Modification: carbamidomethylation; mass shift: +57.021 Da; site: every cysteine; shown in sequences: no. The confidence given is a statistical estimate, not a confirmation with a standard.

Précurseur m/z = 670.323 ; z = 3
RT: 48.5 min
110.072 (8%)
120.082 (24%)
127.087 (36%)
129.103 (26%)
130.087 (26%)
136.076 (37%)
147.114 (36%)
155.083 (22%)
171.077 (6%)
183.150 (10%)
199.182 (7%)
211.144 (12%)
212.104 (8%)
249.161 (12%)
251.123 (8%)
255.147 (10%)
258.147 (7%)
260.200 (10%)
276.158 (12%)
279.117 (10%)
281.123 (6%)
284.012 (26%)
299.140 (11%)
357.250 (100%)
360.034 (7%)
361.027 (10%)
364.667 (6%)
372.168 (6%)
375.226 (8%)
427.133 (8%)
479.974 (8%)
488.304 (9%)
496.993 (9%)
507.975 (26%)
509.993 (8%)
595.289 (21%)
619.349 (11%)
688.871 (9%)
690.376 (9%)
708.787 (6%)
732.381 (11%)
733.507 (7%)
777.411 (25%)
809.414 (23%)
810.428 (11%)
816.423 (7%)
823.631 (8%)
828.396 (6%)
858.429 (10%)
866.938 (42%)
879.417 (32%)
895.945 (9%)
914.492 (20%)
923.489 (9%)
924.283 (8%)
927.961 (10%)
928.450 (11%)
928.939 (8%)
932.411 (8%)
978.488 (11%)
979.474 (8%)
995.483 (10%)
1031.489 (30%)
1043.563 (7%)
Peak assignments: immonium H = 110.072; immonium F = 120.082; a2 = 127.087; y1-H2O = 129.103; y1-NH3 = 130.087; immonium Y = 136.076; y1 = 147.114; b2 = 155.083; b3 = 212.104; y2-H2O = 258.147; y2 = 276.158; int AYH = 372.168; y3 = 375.226; y4 = 488.304; y6 = 732.381; y13 2+ = 828.396; y7 = 879.417; y8-CH4SO = 914.492; b9 = 932.411; y8 = 978.488; b10 = 1031.489
Top candidate: GPGAAYHMFVVM(+15.99)EDLVEK (prob. 99%)
Monoisotopic mass: 2007.9434 Da
Bonds covered: 11 of 17
Source protein: Intraflagellar transport protein 57 homolog (IFT57, Q9NWB7)
Protein positions: 33-50
Organism: Homo sapiens
Stretches of unproven order: G1-P2, Y6-F9, E13-D14

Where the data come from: Organism of origin: Homo sapiens. Peptides were generated by digestion with trypsin. Peptides were fragmented with HCD.